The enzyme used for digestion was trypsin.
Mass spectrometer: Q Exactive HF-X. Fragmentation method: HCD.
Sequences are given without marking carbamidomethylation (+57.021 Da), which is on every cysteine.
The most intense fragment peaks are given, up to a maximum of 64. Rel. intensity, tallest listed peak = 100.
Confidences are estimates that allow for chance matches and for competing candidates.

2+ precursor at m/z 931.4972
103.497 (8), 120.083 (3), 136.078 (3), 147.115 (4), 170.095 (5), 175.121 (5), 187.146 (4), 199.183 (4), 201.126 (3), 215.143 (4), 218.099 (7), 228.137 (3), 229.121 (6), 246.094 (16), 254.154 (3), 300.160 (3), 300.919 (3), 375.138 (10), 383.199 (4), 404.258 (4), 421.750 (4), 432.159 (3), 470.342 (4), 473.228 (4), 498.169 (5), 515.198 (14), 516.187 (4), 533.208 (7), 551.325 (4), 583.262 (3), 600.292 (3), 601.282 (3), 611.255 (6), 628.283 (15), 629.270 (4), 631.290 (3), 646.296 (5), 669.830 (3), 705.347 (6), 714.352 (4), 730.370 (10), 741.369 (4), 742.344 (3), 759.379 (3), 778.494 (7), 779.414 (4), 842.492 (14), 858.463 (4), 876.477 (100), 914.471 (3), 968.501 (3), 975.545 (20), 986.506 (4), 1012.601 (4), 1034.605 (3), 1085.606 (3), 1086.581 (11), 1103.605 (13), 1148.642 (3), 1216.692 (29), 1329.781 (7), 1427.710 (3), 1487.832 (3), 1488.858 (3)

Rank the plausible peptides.
#1 NMEGTIIQVPPMFSAVK (firm)

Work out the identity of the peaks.
876.477 (y_8), 1216.692 (y_11), 975.545 (y_9), 246.094 (b_2), 628.283 (b_6-H2O), 515.198 (b_5-H2O), 1103.605 (y_10), 1086.581 (y_10-NH3), 375.138 (b_3), 218.099 (a_2), 533.208 (b_5), 1329.781 (y_12), 646.296 (b_6), 516.187 (b_5-NH3), 629.270 (b_6-NH3), 779.414 (y_7), 147.115 (y_1), 858.463 (y_8-H2O), 404.258 (y_4), 187.146 (int. TI-CO), 986.506 (b_9), 741.369 (b_7-H2O), 215.143 (int. TI), 551.325 (y_5), 473.228 (int. PPMF), 228.137 (int. QV), 1487.832 (y_14), 759.379 (b_7), 432.159 (b_4), 120.083 (immonium F), 968.501 (b_9-H2O), 1085.606 (y_10-H2O)

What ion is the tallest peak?
The peak at m/z 876.477 comes from y_8, that is, the last 8 residues (PPMFSAVK), charge 1+.